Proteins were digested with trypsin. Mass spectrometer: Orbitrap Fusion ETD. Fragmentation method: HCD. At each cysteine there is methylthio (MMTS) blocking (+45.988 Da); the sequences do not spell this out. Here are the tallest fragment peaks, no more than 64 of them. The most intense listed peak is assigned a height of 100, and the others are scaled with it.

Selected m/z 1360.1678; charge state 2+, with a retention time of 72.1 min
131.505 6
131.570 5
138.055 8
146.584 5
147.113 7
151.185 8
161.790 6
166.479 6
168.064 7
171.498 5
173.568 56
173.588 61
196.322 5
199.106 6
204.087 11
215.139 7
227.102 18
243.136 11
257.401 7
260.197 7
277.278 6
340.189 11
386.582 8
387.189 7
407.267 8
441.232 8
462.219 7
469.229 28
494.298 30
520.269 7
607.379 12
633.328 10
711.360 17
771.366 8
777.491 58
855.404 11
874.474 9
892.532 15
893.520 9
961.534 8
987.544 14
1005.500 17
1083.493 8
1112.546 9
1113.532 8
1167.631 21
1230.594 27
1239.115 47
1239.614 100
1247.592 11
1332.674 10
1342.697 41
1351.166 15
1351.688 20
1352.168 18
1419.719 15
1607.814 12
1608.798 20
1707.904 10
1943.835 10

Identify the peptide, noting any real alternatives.
IEPELEGSSAVTSHDSSTN[+0.9840]GLISFIK, 0.99

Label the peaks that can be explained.
147.113 -> y_1, 215.139 -> a_2, 243.136 -> b_2, 260.197 -> y_2, 340.189 -> b_3, 387.189 -> internal LEGS, 407.267 -> y_3, 469.229 -> b_4, 494.298 -> y_4, 607.379 -> y_5, 711.360 -> b_6, 777.491 -> y_7, 855.404 -> b_8, 1112.546 -> b_11, 1113.532 -> b_22^2+, 1167.631 -> y_11, 1230.594 -> b_24^2+, 1239.115 -> y_24^2+, 1239.614 -> y_24^2+ iso1, 1351.166 -> precursor-18^2+, 1419.719 -> y_13, 1607.814 -> y_15

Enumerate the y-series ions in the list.
y1, y2, y3, y4, y5, y7, y11, y13, y15 and y24.

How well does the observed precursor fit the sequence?
m/z (calc) = 1360.1691; error = -0.9 ppm.